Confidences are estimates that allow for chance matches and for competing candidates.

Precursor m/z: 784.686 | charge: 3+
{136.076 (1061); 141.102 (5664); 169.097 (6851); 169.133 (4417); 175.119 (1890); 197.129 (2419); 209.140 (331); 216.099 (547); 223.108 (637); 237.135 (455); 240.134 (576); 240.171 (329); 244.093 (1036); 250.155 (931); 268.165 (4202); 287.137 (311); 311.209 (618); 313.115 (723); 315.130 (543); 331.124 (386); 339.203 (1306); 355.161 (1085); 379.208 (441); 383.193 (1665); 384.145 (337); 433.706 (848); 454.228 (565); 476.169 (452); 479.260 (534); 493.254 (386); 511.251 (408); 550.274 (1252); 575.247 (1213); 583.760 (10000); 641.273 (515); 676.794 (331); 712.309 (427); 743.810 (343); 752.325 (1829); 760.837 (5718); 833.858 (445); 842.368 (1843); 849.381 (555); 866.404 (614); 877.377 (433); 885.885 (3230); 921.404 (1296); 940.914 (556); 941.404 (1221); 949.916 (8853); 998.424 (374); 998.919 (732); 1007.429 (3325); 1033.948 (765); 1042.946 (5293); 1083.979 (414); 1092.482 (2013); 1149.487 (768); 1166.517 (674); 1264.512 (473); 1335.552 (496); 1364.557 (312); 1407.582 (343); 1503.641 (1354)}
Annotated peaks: {"Imm-Y": 136.076, "a2": 141.102, "b2": 169.097, "internal-PV-CO": 169.133, "y1": 175.119, "internal-PV": 197.129, "internal-GAS": 216.099, "internal-PAA": 240.134, "a3": 240.171, "internal-ADG": 244.093, "b3-H2O": 250.155, "b3": 268.165, "a4": 311.209, "internal-ADGA": 315.130, "internal-DGAS": 331.124, "b4": 339.203, "internal-PAAD": 355.161, "y3": 379.208, "internal-PVAD": 383.193, "y7++": 433.706, "b5": 454.228, "y4": 493.254, "b6": 511.251, "y5": 550.274, "y10-NH3++": 575.247, "y10++": 583.760, "y11++": 641.273, "y12++": 676.794, "y13++": 712.309, "y14-NH3++": 752.325, "y14++": 760.837, "y15-NH3++": 833.858, "y15++": 842.368, "y7-NH3": 849.381, "y7": 866.404, "y16-NH3++": 877.377, "y16++": 885.885, "y17++": 921.404, "y18-H2O++": 940.914, "y18-NH3++": 941.404, "y18++": 949.916, "y19-H2O++": 998.424, "y19-NH3++": 998.919, "y19++": 1007.429, "y20-H2O++": 1033.948, "y20++": 1042.946, "y21++": 1092.482, "y10-NH3": 1149.487, "y10": 1166.517, "y11-NH3": 1264.512, "y12-NH3": 1335.552, "y14-NH3": 1503.641}
First choice: APVADGASYPAADNGEC[+57.0215]RGNGFR
How sure: firm
Formula: C97H146N32O35S
Monoisotopic mass: 2351.0349 Da
Explained intensity: 95%
Precursor neutral mass: 2351.036 Da
Stretches of unproven order: A1-P2, N14-E16, C17-R18, G21-F22

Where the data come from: Conditions of this sample: run type: standard. Peptides were fragmented with HCD. Material: synthetic peptides.